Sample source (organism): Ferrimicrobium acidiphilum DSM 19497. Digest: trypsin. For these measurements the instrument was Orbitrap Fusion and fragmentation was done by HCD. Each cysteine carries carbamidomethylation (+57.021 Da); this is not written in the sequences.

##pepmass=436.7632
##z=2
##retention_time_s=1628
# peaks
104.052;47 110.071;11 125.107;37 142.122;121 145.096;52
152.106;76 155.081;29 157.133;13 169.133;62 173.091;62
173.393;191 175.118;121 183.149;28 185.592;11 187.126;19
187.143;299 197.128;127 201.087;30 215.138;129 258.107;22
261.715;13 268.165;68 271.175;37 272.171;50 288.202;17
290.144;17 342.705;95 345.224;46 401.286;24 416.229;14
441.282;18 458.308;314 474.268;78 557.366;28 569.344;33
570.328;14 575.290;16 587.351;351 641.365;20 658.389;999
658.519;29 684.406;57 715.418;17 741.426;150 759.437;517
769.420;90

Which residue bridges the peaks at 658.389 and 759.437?
The interval measures 101.048 and matches threonine (T), residue mass 101.048.

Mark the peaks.
175.12 y(1) +R, 288.20 y(2) +I, 401.29 y(3) +L, 458.31 y(4) +G, 587.35 y(5) +E, 658.39 y(6) +A, 759.44 y(7) +T, 215.14 b(2) +LT, 271.18 y(2)-NH3, 441.28 y(4)-NH3, 569.34 y(5)-H2O, 570.33 y(5)-NH3, 641.37 y(6)-NH3, 741.43 y(7)-H2O, 197.13 b(2)-H2O, 268.17 b(3)-H2O, 187.14 a(2), 145.10 int TA-CO, 155.08 int TA-H2O, 173.09 int TA, 201.09 int AE, 258.11 int AEG

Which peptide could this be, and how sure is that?
1. LTAEGLIR (99%)

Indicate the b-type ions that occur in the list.
b2.